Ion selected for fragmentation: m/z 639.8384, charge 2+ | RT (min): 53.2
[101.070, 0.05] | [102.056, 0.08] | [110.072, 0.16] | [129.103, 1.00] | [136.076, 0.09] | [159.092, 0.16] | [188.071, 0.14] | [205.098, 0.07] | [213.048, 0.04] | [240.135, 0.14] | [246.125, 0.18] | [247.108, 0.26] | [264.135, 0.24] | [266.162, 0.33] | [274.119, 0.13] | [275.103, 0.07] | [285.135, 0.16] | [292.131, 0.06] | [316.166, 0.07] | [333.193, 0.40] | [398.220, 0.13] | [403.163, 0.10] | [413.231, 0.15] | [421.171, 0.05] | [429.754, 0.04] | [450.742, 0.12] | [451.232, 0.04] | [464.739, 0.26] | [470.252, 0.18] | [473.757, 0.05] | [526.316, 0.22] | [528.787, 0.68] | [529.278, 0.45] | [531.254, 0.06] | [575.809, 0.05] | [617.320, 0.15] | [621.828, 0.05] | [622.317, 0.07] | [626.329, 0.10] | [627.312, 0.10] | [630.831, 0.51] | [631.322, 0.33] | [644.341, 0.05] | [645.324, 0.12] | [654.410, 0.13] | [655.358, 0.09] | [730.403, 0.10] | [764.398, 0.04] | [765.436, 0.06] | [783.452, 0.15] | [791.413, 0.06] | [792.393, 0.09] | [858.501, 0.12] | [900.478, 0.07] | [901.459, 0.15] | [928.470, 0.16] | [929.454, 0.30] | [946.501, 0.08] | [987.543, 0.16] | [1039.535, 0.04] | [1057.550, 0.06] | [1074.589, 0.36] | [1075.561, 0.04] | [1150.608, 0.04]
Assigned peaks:
205.098	y1
333.193	y2
470.252	y3
617.320	y4
730.403	y5
858.501	y6
429.754	y6^2+
987.543	y7
1150.608	y8
575.809	y8^2+
292.131	b2
421.171	b3
316.166	y2-NH3
274.119	b2-H2O
275.103	b2-NH3
403.163	b3-H2O
531.254	b4-H2O
644.341	b5-H2O
645.324	b5-NH3
791.413	b6-H2O
792.393	b6-NH3
928.470	b7-H2O
929.454	b7-NH3
464.739	b7-H2O^2+
1057.550	b8-NH3
528.787	b8-H2O^2+
529.278	b8-NH3^2+
101.070	a1
264.135	a2
630.831	precursor-H2O^2+
631.322	precursor-NH3^2+
266.162	internal HK
285.135	internal FH
398.220	internal LFH
413.231	internal FHK
526.316	internal KLFH
102.056	imm. E
110.072	imm. H
136.076	imm. Y
159.092	imm. W
Candidate sequences:
1. QYEKLFHKW, probability 99%
Formula: C63H87N15O14; Explained intensity: 66%; Bonds covered: 8 of 8; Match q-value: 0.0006; Protein: Origin recognition complex subunit 2 (ORC2, Q13416); Position in protein: 293-301; Species: Homo sapiens; Order taken from the database: none

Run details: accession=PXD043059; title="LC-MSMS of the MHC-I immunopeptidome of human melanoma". organism=Homo sapiens. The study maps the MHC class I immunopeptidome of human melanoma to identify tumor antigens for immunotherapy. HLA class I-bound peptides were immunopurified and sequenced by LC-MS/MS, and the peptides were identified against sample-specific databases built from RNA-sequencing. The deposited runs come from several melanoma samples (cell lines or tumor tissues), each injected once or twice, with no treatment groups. Sample conditions: extract: MHC class I immunoprecipitated peptides. Digestion: none; peptides measured without protease treatment. For these measurements the instrument was orbitrap.